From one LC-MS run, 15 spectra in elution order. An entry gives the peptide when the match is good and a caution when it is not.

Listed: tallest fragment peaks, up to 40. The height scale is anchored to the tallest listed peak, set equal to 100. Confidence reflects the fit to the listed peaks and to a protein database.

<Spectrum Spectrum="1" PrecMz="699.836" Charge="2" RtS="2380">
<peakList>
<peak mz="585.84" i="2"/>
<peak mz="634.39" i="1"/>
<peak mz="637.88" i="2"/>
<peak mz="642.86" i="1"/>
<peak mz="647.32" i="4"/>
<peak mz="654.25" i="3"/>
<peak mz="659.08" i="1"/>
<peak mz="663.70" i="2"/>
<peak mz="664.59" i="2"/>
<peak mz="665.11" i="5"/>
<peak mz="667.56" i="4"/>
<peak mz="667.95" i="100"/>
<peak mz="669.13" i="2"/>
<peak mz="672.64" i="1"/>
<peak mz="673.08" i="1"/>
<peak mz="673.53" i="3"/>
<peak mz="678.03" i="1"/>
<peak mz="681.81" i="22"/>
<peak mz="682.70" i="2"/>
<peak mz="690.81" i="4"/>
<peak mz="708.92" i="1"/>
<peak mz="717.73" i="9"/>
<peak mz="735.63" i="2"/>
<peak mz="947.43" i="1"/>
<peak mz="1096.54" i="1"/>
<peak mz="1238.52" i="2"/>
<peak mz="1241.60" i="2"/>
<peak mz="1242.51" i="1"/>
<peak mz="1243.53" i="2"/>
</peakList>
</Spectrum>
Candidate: (tmtpro)-M(ox)AGSSYGSYR
Confidence: 60%
Assignments:
667.56: b4+
690.81: prec-H2O++

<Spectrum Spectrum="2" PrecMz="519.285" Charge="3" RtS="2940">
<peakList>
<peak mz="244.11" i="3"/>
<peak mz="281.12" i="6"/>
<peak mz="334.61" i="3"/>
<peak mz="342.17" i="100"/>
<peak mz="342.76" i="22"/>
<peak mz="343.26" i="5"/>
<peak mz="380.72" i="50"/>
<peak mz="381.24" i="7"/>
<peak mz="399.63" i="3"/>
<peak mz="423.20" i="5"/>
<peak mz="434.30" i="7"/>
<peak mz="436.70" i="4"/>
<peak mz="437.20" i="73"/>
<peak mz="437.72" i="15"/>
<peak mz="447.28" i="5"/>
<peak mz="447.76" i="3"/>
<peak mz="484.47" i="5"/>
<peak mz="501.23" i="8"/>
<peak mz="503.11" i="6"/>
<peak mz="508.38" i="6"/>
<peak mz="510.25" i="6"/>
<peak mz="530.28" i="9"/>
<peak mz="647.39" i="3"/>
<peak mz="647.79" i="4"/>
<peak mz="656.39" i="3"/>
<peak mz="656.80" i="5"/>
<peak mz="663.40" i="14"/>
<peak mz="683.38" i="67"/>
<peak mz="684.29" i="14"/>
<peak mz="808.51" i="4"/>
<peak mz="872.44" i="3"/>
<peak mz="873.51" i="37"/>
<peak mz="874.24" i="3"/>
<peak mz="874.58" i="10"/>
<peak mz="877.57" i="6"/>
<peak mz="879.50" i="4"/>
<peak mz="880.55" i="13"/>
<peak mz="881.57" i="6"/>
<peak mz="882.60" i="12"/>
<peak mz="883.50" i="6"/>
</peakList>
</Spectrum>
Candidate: (tmtpro)-ATDAPIPAGDPAR
Confidence: 90%
Calculated mass: 1554.8327 Da
Assignments:
342.17: y7++
437.20: b6++
683.38: y7+
380.72: b5++
873.51: b6+
663.40: b4+
684.29: y7+ iso1
447.28: y9++

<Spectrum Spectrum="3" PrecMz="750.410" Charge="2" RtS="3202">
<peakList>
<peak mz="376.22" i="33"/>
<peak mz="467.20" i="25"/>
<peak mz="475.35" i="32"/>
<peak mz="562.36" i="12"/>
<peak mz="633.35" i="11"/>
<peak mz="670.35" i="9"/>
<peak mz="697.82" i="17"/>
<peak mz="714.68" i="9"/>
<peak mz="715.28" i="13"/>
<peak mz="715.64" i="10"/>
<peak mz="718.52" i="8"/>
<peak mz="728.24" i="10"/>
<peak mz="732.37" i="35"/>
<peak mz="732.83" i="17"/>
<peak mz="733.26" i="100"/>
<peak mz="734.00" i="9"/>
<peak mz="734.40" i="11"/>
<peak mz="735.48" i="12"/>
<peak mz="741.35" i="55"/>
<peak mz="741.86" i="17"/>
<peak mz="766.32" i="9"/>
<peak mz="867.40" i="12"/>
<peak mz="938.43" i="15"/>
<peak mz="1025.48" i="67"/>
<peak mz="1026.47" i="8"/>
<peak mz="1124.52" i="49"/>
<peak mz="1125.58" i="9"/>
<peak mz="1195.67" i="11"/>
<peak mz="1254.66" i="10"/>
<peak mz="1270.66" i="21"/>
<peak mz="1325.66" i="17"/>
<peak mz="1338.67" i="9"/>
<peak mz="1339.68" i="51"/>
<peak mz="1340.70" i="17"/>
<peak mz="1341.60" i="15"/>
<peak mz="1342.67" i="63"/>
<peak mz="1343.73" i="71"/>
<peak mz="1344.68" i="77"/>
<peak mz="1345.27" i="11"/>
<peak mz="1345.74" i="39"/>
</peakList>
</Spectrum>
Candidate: (tmtpro)-AVSATGSFSAAAR
Confidence: 99%
Calculated mass: 1498.8064 Da
Assignments:
1025.48: y11+
741.35: prec-H2O++
1124.52: y12+
376.22: b1+
475.35: b2+ or y5+
1325.66: b12+
938.43: y10+
867.40: y9+
562.36: b3+
633.35: b4+
734.40: b5+
1254.66: b11+
766.32: y8+
1125.58: y12+ iso1
1026.47: y11+ iso1

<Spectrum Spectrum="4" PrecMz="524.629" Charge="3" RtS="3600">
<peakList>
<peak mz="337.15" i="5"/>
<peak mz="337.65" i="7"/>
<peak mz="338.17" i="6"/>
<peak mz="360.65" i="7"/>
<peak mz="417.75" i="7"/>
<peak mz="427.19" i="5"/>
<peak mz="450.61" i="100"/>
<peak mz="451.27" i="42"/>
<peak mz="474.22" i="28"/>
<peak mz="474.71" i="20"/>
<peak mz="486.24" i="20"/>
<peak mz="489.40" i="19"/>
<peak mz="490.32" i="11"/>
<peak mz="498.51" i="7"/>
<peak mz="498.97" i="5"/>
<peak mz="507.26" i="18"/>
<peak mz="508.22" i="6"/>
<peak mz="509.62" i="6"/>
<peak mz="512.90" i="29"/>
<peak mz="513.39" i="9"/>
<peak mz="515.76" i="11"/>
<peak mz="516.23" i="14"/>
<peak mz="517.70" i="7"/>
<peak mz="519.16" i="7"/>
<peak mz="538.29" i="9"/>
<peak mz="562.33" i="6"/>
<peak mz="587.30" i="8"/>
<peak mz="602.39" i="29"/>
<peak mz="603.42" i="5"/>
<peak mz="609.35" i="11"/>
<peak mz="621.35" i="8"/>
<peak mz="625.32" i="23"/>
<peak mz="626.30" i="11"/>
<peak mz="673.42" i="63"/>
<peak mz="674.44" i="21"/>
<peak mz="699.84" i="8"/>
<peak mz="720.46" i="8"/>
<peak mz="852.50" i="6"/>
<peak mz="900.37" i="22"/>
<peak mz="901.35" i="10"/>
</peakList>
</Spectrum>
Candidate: (tmtpro)-TASGVNISTVYR
Confidence: 90%
Calculated mass: 1570.8640 Da
Assignments:
474.22: b7++
625.32: y5+
626.30: y5+ iso1
538.29: y4+
621.35: b4+
720.46: b5+
517.70: b8++
338.17: y2+
852.50: y7+

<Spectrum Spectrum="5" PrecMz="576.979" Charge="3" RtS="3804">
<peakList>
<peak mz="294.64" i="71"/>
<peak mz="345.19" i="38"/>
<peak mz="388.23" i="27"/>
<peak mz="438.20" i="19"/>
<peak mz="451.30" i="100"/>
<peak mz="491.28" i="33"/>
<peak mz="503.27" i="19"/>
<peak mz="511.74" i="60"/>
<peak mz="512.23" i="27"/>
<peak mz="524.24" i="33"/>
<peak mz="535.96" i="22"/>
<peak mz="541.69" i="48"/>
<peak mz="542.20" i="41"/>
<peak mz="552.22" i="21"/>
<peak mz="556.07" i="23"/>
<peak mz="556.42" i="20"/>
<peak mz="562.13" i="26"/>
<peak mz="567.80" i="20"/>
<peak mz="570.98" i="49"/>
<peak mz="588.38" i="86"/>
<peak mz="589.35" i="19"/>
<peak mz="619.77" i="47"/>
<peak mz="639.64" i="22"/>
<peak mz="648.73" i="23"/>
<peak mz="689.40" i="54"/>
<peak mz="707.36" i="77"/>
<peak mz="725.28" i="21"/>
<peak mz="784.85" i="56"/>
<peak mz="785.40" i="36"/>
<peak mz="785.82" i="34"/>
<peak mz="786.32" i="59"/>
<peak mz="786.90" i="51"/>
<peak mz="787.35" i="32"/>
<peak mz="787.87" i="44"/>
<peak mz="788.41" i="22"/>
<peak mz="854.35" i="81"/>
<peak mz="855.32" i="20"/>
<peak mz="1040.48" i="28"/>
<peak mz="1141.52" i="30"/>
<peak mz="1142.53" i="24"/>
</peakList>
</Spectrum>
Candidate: (tmtpro)-ADSEFWTHK(tmtpro)
Confidence: 99%
Calculated mass: 1727.9128 Da
Assignments:
451.30: y1+
588.38: y2+
854.35: b5+
707.36: b4+
294.64: y2++
511.74: y5++
689.40: y3+
570.98: prec-H2O+++
619.77: y7++
345.19: b4-H2O++ or y3++
491.28: b2+
1141.52: b7+
1040.48: b6+
1142.53: b7+ iso1
639.64: b8++
855.32: b5+ iso1
567.80: y6-NH3++ or y6-H2O++
503.27: y5-NH3++ or y5-H2O++
438.20: y4++
589.35: y2+ iso1

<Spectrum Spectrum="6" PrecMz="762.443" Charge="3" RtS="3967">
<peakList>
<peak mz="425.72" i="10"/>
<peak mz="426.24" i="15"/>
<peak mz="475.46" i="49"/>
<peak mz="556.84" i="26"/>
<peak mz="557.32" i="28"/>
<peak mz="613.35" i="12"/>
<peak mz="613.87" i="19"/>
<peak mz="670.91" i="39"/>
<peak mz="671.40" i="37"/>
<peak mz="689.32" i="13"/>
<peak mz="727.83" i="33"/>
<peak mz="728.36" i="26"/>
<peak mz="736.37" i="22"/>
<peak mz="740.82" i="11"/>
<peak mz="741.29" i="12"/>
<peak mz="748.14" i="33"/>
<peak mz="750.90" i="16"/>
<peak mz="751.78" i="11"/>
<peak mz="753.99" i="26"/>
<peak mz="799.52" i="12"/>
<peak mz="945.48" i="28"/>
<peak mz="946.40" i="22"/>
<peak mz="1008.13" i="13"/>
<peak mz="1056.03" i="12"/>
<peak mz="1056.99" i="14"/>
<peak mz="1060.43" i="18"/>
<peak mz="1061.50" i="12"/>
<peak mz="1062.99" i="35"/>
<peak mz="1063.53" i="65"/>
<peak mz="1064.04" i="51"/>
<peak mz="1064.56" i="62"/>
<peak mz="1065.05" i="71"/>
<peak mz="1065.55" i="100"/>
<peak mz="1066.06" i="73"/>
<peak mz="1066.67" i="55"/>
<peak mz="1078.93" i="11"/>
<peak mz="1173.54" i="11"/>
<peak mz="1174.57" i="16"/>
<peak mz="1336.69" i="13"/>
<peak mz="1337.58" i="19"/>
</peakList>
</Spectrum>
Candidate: (tmtpro)-K(tmtpro)LVYLDNAATSQTPR
Confidence: 99%
Calculated mass: 2284.3036 Da
Assignments:
475.46: b3++
670.91: b6++
727.83: b7++
945.48: y9+
557.32: b4++
946.40: y9+ iso1
613.87: b5++
1060.43: y10+
426.24: b2++
1336.69: y12+
689.32: y6+
1056.03: b14++
1061.50: y10+ iso1
1173.54: y11+

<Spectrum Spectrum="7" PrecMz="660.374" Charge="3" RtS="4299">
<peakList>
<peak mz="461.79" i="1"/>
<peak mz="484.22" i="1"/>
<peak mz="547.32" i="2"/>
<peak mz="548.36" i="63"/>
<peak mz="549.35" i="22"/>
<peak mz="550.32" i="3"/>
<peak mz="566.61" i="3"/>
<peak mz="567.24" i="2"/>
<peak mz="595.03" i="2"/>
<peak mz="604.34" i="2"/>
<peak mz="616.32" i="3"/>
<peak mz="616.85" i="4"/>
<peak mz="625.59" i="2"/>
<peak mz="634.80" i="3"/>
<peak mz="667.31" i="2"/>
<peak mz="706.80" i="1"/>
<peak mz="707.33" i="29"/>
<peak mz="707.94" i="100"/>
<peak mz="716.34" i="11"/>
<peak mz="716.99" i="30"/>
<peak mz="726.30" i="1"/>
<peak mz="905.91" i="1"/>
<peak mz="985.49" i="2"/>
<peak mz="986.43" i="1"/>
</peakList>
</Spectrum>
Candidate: (tmtpro)-NSTQSYFVTVPK(tmtpro)
Confidence: 60%
Assignments:
548.36: y2+
707.33: b10-H2O++ or a4+
549.35: y2+ iso1
716.34: b10++
616.32: b8++
566.61: b7++
985.49: b6+
986.43: b6+ iso1

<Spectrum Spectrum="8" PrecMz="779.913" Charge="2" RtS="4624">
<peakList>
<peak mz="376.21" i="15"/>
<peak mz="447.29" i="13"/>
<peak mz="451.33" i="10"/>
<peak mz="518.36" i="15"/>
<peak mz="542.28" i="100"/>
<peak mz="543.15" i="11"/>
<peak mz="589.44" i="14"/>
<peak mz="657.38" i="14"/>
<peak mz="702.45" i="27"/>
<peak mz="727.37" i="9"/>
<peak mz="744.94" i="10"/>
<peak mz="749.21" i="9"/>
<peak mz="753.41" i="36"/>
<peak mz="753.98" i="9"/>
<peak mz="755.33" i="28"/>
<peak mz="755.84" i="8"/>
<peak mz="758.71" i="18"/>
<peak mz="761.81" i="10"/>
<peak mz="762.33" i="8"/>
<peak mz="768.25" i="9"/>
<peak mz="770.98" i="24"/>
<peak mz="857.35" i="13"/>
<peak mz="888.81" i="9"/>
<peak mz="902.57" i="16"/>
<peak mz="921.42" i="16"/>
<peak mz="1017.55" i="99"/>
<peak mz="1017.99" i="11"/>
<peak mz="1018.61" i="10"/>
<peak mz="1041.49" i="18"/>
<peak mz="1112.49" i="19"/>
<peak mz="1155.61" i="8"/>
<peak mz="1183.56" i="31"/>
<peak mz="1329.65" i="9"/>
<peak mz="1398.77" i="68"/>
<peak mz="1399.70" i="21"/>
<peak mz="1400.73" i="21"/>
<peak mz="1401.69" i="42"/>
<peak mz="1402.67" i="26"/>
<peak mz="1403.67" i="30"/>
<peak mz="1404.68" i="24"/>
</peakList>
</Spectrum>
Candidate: (tmtpro)-AAAALAEDYGFR
Confidence: 99%
Calculated mass: 1557.8112 Da
Assignments:
542.28: y4+
1017.55: b8+
1183.56: y11+
702.45: b5+
770.98: prec-H2O++
1112.49: y10+
1041.49: y9+
902.57: b7+
376.21: b1+
518.36: b3+
589.44: b4+
657.38: y5+
857.35: y7+
447.29: b2+
543.15: y4+ iso1
768.25: y6-H2O+

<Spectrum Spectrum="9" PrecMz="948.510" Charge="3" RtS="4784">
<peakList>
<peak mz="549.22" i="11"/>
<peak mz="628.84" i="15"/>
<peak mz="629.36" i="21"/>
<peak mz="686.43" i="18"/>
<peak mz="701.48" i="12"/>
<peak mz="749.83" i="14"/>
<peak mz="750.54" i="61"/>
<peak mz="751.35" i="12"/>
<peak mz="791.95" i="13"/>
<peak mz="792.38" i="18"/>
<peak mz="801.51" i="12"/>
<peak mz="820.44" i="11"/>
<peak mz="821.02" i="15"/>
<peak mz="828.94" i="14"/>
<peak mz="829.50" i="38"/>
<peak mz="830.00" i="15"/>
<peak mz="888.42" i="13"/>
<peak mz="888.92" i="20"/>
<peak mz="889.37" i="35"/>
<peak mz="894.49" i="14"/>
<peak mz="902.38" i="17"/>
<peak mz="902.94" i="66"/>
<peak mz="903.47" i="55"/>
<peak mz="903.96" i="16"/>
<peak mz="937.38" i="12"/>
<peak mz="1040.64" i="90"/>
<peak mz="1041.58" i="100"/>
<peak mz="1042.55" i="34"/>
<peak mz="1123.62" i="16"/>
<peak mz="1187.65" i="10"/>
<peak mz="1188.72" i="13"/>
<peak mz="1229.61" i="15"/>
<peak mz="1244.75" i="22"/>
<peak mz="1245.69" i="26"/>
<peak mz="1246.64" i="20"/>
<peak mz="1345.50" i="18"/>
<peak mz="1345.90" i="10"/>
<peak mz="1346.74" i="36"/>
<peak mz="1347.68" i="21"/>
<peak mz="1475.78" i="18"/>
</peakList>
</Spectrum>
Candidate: (tmtpro)-ALVLSNGHC(cam)LETGFPSAGQVIVNR
Confidence: 90%
Calculated mass: 2842.5084 Da
Assignments:
1040.64: y10+
902.94: b14++
1244.75: y12+
686.43: y19+++
628.84: b9++
828.94: b13++
749.83: b11++
701.48: b4+
549.22: b8++
1187.65: y11+
1345.90: y13+

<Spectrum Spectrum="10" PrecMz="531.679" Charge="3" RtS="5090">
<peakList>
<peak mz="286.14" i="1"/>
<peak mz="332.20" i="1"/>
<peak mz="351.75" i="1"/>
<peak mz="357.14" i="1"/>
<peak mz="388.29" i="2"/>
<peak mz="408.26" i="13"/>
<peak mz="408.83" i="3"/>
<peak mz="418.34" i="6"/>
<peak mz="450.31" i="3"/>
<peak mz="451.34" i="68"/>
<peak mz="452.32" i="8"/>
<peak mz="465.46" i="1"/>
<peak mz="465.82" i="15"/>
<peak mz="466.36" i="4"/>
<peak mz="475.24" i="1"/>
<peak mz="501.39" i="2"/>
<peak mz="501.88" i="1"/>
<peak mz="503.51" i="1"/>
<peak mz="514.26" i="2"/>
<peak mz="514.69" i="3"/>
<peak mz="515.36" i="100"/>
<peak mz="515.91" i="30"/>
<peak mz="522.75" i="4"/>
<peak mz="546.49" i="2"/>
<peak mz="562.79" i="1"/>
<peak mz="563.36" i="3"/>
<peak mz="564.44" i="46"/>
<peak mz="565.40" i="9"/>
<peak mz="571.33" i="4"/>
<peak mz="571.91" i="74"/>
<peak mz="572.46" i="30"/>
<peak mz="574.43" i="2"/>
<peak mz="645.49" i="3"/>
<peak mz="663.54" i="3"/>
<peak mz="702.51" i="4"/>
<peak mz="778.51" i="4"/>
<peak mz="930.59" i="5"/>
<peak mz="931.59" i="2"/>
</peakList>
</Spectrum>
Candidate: (tmtpro)-AVVAGIDVLK(tmtpro)
Confidence: 99%
Calculated mass: 1592.0158 Da
Assignments:
515.36: b8++
571.91: b9++
451.34: y1+
564.44: y2+
465.82: b7++ or y6-H2O++
408.26: b6++
565.40: y2+ iso1
452.32: y1+ iso1
930.59: b7+
778.51: y4+
702.51: b5+
663.54: y3+
501.39: y7-H2O++
931.59: b7+ iso1
574.43: b3+

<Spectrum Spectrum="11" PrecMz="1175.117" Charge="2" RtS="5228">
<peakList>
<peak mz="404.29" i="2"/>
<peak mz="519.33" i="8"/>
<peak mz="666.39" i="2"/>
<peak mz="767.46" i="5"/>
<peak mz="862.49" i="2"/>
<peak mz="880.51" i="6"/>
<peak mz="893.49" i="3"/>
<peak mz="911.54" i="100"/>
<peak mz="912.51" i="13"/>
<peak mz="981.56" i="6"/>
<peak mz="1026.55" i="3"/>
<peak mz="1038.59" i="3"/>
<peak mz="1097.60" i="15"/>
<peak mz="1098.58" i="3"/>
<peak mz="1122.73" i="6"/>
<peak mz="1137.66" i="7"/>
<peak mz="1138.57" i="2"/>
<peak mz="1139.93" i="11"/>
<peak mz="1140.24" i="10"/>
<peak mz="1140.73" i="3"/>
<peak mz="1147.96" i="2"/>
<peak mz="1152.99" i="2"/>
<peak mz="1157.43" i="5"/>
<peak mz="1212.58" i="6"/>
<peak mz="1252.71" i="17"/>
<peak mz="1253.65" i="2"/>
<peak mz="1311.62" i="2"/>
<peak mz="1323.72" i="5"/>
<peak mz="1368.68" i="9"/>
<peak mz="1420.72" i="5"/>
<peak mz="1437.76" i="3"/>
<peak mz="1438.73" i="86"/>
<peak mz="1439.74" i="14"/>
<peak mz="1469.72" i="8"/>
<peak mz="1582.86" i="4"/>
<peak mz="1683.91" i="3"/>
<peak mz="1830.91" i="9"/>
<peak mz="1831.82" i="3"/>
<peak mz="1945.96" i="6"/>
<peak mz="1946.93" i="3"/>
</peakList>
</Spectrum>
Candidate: (tmtpro)-VDFTLTGVDADPSGPVALDR
Confidence: 99%
Calculated mass: 2348.2184 Da
Assignments:
911.54: y9+
1438.73: b11+
1252.71: b9+
1097.60: y11+
1439.74: b11+ iso1
912.51: y9+ iso1
1368.68: y14+
1830.91: y18+
1469.72: y15+
519.33: b2+
1137.66: b8+
1212.58: y12+
981.56: b6+
880.51: b5+
1945.96: y19+
1420.72: b11-H2O+
1323.72: b10+
767.46: b4+
1582.86: y16+
893.49: y9-H2O+
1831.82: y18+ iso1
1683.91: y17+
1026.55: y10+
1098.58: y11+ iso1
1038.59: b7+
666.39: b3+
1253.65: b9+ iso1
1138.57: b8+ iso1
404.29: b1+
1311.62: y13+
862.49: b5-H2O+

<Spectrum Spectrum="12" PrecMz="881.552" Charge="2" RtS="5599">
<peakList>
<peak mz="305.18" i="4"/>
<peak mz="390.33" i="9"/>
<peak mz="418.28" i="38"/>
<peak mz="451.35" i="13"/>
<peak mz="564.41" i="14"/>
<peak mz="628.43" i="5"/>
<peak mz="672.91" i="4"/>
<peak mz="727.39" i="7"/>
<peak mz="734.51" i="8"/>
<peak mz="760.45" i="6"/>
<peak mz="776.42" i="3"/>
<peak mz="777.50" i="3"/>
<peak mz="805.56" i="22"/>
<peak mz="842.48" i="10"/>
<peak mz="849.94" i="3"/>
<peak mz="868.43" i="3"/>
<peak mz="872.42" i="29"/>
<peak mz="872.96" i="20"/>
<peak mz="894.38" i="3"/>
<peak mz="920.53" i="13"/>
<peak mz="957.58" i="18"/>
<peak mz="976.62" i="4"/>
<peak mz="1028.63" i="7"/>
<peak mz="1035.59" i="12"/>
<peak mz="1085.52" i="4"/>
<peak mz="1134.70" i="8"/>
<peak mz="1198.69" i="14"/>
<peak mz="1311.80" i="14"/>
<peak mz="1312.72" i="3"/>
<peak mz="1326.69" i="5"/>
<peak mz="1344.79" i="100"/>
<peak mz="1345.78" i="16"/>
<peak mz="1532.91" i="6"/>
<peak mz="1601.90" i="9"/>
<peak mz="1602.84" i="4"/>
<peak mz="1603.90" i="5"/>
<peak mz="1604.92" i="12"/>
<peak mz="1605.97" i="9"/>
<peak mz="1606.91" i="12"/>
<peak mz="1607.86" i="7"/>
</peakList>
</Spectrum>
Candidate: (tmtpro)-LPLVDDAGILK(tmtpro)
Confidence: 99%
Calculated mass: 1761.0897 Da
Assignments:
1344.79: y10+
418.28: b1+
872.42: prec-H2O++
805.56: y5+
957.58: b6+
1345.78: y10+ iso1
1311.80: b10+
564.41: y2+
1198.69: b9+
920.53: y6+
451.35: y1+
1035.59: y7+
842.48: b5+
390.33: a1+
734.51: y4+
1134.70: y8+
1028.63: b7+
727.39: b4+
1326.69: y10-H2O+
628.43: b3+
672.91: y10++
1085.52: b8+
1312.72: b10+ iso1

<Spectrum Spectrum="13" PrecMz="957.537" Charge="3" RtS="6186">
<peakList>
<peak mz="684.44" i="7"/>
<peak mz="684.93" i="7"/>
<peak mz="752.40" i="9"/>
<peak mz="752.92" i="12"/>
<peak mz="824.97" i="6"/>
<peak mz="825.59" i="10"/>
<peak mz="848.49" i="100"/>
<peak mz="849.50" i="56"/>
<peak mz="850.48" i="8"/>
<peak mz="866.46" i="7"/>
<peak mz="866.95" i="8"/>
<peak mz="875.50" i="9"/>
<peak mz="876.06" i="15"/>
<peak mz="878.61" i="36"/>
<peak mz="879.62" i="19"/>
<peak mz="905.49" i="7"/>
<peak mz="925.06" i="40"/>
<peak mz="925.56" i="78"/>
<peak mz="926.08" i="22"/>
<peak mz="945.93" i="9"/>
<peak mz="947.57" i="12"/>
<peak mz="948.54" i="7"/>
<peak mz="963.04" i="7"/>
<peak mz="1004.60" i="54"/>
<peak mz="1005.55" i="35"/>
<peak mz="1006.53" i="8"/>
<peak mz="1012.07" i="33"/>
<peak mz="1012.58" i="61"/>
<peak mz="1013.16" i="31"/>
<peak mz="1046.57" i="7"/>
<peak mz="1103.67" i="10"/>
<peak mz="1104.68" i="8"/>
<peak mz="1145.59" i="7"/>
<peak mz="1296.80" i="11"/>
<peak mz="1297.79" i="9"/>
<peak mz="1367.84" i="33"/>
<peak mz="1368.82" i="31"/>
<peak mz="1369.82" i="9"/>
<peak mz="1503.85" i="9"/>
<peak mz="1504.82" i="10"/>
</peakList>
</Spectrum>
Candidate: (tmtpro)-ISFLLPTGYAPTTTVGVPVQTFTR
Confidence: 90%
Calculated mass: 2869.5914 Da
Assignments:
848.49: y7+
1012.58: b17++
849.50: y7+ iso1
1004.60: y9+
925.06: b15-H2O++
878.61: b5+
1005.55: y9+ iso1
1367.84: b10+
1368.82: b10+ iso1
879.62: b5+ iso1
947.57: y8+
1296.80: b9+
1103.67: y10+
752.40: y14++
1503.85: y14+
875.50: b14-H2O++
1297.79: b9+ iso1
1104.68: y10+ iso1
684.44: b10++
824.97: b13-H2O++

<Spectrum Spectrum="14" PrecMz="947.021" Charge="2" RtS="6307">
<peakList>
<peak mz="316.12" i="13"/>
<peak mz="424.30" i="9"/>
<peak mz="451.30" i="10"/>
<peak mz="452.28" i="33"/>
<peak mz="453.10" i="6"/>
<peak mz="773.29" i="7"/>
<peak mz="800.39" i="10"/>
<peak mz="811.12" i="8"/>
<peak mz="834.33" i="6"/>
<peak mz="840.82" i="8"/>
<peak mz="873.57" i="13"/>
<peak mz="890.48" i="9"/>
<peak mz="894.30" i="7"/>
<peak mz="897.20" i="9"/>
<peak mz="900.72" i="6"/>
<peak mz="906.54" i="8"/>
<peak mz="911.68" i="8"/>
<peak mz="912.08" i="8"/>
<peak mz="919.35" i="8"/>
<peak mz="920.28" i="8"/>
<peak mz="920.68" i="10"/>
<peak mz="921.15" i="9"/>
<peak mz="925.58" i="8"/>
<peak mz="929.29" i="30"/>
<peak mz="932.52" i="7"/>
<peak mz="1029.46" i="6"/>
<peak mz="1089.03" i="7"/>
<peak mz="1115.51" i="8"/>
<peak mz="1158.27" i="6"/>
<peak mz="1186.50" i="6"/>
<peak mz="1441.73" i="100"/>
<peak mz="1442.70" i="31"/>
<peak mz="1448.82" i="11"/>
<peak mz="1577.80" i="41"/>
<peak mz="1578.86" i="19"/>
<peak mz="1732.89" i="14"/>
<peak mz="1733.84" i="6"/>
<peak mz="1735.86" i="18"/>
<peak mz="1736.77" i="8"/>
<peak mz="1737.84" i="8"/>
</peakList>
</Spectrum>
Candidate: (tmtpro)-FPSAAAAAEWLWIR
Confidence: 90%
Calculated mass: 1892.0269 Da
Assignments:
1441.73: y13+
1577.80: a12+
452.28: b1+
1442.70: y13+ iso1
920.68: b7+
424.30: a1+
1115.51: y9+
773.29: y5+
453.10: b1+ iso1
1186.50: y10+

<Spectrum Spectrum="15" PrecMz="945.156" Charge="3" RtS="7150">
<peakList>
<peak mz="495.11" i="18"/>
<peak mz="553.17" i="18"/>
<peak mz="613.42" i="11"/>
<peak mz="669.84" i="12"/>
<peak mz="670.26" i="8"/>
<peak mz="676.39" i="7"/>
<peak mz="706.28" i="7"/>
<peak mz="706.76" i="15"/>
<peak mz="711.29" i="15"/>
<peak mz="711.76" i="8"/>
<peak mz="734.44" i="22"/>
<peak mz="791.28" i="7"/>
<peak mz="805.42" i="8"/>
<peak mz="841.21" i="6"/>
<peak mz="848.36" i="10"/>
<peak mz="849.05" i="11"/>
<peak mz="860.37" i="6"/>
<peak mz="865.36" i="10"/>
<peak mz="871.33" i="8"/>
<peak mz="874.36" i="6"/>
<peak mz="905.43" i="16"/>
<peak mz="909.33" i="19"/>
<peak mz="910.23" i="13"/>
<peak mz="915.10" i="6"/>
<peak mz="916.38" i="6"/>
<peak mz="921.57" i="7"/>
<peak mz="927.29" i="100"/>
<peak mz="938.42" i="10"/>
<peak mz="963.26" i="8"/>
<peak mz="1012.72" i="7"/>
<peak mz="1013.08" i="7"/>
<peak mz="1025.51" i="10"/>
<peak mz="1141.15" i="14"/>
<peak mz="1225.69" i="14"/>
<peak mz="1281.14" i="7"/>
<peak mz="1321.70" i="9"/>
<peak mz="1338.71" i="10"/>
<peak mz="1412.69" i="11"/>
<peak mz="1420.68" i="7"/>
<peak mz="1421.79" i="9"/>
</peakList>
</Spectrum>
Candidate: (tmtpro)-LLTVDSYEIELDLSGAQEGGTYR
Confidence: 60%
Assignments:
734.44: b10++
553.17: y5+
1225.69: b8+
1141.15: b18++
669.84: b9++
613.42: b8++
938.42: y9+
1338.71: b9+
848.36: b12++
1025.51: y10+
1012.72: b16++
860.37: y16-H2O++

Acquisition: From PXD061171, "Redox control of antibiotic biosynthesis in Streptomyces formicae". Source organism: Streptomyces formicae. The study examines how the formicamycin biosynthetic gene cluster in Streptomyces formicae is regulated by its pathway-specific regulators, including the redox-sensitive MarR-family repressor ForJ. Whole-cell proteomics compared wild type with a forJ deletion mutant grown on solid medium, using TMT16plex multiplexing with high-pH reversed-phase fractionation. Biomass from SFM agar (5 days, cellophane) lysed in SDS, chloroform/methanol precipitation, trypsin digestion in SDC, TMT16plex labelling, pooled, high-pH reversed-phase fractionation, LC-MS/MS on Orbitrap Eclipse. Digested with trypsin. Spectra were acquired by CID fragmentation; the instrument was Orbitrap Eclipse. The fragment scans are low resolution (about ±0.5 m/z).